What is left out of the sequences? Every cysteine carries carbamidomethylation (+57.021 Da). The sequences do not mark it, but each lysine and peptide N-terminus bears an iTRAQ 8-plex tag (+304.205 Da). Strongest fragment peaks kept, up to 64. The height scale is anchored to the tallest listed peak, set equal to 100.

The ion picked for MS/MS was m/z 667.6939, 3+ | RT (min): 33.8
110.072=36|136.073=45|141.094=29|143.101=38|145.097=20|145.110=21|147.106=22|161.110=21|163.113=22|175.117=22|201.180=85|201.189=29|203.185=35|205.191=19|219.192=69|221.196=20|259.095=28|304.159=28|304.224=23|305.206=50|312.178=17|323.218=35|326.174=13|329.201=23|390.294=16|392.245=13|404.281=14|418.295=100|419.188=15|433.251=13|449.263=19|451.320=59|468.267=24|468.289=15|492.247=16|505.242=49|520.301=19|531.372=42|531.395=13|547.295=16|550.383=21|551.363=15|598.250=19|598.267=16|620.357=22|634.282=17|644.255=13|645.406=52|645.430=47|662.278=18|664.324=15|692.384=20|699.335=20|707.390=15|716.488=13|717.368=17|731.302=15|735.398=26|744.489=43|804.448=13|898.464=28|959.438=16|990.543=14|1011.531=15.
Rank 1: SGAQSYLANLSLYPGR
Confidence: high, 90%
Modifications: only the fixed ones; Precursor mass error: -1.8 ppm; Measured neutral mass: 2000.060 Da; Residues the ladder does not order: Q4-S5, A8-L10, S11-G15
Fragment annotation:
136.073  immonium Y
175.117  y1+
392.245  b1+
449.263  b2+
520.301  b3+
692.384  y6+
735.398  b5+
898.464  b6+
990.543  y9+
1011.531  b7+

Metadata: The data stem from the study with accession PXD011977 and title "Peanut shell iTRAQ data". The sample analysed here came from Arachis hypogaea. Digestion: trypsin. The peptides were measured on TripleTOF 5600.